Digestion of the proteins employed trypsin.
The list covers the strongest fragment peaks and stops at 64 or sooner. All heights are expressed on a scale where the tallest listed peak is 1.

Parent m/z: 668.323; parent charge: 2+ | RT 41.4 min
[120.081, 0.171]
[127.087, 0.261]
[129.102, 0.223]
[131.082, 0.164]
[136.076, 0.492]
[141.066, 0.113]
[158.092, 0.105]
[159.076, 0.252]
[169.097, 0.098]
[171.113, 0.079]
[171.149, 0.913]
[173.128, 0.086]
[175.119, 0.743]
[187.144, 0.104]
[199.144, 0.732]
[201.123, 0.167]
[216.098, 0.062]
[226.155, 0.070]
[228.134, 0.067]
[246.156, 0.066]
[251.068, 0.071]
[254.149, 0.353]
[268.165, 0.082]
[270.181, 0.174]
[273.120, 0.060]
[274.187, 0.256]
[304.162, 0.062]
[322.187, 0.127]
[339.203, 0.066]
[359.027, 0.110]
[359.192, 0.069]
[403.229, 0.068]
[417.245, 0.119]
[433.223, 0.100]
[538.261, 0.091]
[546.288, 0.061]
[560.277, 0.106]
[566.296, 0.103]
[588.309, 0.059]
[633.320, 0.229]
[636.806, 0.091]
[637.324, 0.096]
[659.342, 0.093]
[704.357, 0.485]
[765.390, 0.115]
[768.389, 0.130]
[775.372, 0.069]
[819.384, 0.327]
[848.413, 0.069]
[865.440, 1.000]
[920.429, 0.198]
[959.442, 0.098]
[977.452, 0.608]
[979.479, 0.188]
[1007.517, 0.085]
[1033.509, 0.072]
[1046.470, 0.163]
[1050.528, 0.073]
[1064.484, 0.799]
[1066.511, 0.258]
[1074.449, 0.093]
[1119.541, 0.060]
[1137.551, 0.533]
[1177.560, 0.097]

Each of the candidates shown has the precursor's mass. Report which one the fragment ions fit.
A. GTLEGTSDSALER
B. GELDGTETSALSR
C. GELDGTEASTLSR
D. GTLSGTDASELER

Selected: D, GTLSGTDASELER. Tally of matched b and y ions: 6 for A, 1 for B, 1 for C and 13 for D.

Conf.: confident, 99%
Peak annotations: a2 = 131.082, b2-H2O = 141.066, y1-NH3 = 158.092, b2 = 159.076, y1 = 175.119, b3-H2O = 254.149, y2 = 304.162, b4 = 359.192, y3 = 417.245, y4 = 546.288, y5 = 633.320, y6 = 704.357, y7 = 819.384, y8 = 920.429, y9-H2O = 959.442, y9 = 977.452, y10-H2O = 1046.470, y10 = 1064.484, y11 = 1177.560
Likely interfering peptide: VVASNPTTYEVR [z=2] - b2 = 199.144, b3 = 270.181, y2 = 274.187, y3 = 403.229, y4 = 566.296, y6 = 768.389, y7 = 865.440, y8 = 979.479, y9 = 1066.511, y10 = 1137.551